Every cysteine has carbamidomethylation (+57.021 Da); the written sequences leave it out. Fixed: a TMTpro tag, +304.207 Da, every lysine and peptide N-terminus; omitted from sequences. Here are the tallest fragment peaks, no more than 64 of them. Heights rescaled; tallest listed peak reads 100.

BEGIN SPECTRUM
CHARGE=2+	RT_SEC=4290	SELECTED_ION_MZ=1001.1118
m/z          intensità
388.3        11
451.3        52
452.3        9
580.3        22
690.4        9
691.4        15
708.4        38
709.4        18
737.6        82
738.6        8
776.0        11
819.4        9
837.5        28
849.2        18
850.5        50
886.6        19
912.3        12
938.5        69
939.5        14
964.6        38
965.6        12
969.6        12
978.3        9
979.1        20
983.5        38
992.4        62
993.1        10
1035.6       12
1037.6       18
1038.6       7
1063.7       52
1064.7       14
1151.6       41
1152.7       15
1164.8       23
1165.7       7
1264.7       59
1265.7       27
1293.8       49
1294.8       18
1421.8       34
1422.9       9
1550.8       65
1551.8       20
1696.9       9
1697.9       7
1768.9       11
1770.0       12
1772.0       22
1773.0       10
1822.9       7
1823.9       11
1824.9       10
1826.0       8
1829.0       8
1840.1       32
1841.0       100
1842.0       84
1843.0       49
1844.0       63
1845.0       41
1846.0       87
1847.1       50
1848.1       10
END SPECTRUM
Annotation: 451.3 [y1 +K], 580.3 [y2 +E], 708.4 [y3 +Q], 837.5 [y4 +E], 938.5 [y5 +T], 1037.6 [y6 +V], 1151.6 [y7 +N], 1264.7 [y8 +L], 737.6 [b1 +K], 850.5 [b2 +L], 964.6 [b3 +N], 1063.7 [b4 +V], 1164.8 [b5 +T], 1293.8 [b6 +E], 1421.8 [b7 +Q], 1550.8 [b8 +E], 776.0 [b8++], 690.4 [y3-H2O], 691.4 [y3-NH3], 819.4 [y4-H2O], 992.4 [precursor-H2O++], 452.3 [y1 isotope], 709.4 [y3 isotope], 738.6 [b1 isotope], 939.5 [y5 isotope], 965.6 [b3 isotope], 1038.6 [y6 isotope], 1064.7 [b4 isotope], 1152.7 [y7 isotope], 1165.7 [b5 isotope], 1265.7 [y8 isotope], 1294.8 [b6 isotope], 1422.9 [b7 isotope], 1551.8 [b8 isotope]
Shortlist: {"KLNVTEQEK": "99%"}
Modifications: only the fixed ones | Intensity explained: 56% | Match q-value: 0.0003 | Neutral mass: 2000.209 Da

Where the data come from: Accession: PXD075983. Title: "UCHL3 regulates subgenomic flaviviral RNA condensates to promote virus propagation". The specimen is from Homo sapiens. The study asks which host proteins associate with Zika virus subgenomic flaviviral RNA (sfRNA) during infection. HEK293 cells expressing a BoxB-tagged sfRNA or a control RNA motif together with the BASU biotin ligase were infected with Zika virus or mock-infected, and biotinylated proteins were captured on streptavidin and quantified by isobaric-labelled LC-MS/MS. Biotin-labelled proteins captured on streptavidin magnetic beads, eluted by boiling, digested, TMT labelled, peptides fractionated; LC-MS/MS on Q Exactive Orbitrap. The sample: strain: HEK293; material: streptavidin pulldown of cell lysate; extract: biotinylated proteins (BASU proximity labelling, streptavidin enrichment); mixed conditions: ZIKV sfRNA-BoxB or control RNA motif, Zika virus or mock infection. Cleavage enzyme: trypsin. Acquisition: CID on Q Exactive HF. Low-resolution MS/MS; allow 0.5 m/z on fragment masses.